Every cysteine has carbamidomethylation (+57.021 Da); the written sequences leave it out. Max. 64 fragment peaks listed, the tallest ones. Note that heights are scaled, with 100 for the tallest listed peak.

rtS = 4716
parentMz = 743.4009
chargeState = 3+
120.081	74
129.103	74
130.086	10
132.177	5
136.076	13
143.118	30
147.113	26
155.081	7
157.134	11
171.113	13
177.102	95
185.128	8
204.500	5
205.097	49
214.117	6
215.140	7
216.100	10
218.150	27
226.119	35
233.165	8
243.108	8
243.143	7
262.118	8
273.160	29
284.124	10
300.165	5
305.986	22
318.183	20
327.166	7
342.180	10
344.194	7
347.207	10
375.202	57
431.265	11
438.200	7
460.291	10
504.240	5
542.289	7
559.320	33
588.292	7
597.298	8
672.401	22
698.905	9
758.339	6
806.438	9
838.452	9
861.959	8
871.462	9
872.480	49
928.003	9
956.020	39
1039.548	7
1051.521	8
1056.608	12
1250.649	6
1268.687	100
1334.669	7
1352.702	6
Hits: {"GFIGIETNKPDAIEAIQNVAK": "near certain, 99%"}
Modifications: none
Theoretical neutral mass: 2227.1848 Da
Error: -1.8 ppm
Intensity explained: 78%
Bond coverage: 12 of 20
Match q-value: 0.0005
Protein match: Ion-translocating oxidoreductase complex subunit C (rnfC, Q18AZ5)
Taxon: Clostridioides difficile
Observed mass: 2227.181 Da
Stretches of unproven order: G1-F2, I5-E6, T7-K9, P10-D11, A12-I13, E14-A15, N18-V19
Peak labels: 1268.687 y12 | 177.102 a2 | 120.081 imm(F) | 129.103 y1-H2O | 375.202 b4 | 872.480 y8 | 205.097 b2 | 956.020 y18(2+) | 559.320 y5 | 143.118 int IG-CO | 218.150 y2 | 147.113 y1 | 672.401 y6 | 318.183 b3 | 171.113 int IG | 1056.608 y10 | 157.134 int AI-CO | 431.265 y4 | 130.086 y1-NH3 | 342.180 int QNV | 347.207 a4 | 284.124 int PDA | 216.100 int TN | 806.438 y15(2+) | 185.128 int AI | 861.959 y16-H2O(2+) | 243.108 int QN | 1039.548 b10-H2O | 344.194 int TNK | 542.289 y5-NH3 | 243.143 int NK | 214.117 int NV | 300.165 b3-H2O

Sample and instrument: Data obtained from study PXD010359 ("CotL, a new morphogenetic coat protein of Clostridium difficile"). The specimen is from Clostridioides difficile 630. Sample conditions: strain: 630; material: spores; extract: total spore proteins, urea 8 M. Peptides were generated by digestion with trypsin. Mass spectrometer: Q Exactive HF. Fragmentation method: HCD.